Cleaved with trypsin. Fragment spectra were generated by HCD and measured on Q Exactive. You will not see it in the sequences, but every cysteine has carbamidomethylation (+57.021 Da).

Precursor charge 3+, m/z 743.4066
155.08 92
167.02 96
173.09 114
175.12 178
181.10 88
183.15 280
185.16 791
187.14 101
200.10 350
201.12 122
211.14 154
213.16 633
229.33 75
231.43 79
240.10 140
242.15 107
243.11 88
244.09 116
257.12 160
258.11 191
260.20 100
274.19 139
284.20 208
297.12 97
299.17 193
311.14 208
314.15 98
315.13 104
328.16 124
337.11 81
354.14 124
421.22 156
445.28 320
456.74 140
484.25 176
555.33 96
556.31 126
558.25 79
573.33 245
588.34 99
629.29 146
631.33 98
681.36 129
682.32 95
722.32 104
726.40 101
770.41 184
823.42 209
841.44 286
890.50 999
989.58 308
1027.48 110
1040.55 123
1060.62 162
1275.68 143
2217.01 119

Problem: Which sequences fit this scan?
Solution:
1. VLATADQAAAQQAVFGIQNALK: 99%

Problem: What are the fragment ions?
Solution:
155.08,internal AT-H2O
173.09,internal AT
185.16,a2
200.10,internal QA
213.16,b2
242.15,internal IQ
243.11,internal QN
244.09,internal DQ
257.12,internal QQ
260.20,y2
284.20,b3
299.17,internal QAV
314.15,internal QNA
315.13,internal ADQ
328.16,internal AQQ
445.28,y4
556.31,y5-NH3
573.33,y5
681.36,b7-H2O
726.40,y7-NH3
770.41,b8
823.42,b9-H2O
841.44,b9
890.50,y8
989.58,y9
1040.55,b11
1060.62,y10

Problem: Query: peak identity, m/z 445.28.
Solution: The peak at m/z 445.28 is assigned to y4, which represents the last 4 residues (NALK), charge 1+.

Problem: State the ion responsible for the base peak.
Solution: The annotation at m/z 890.50 is y8, which stands for the last 8 residues (FGIQNALK), charge 1+.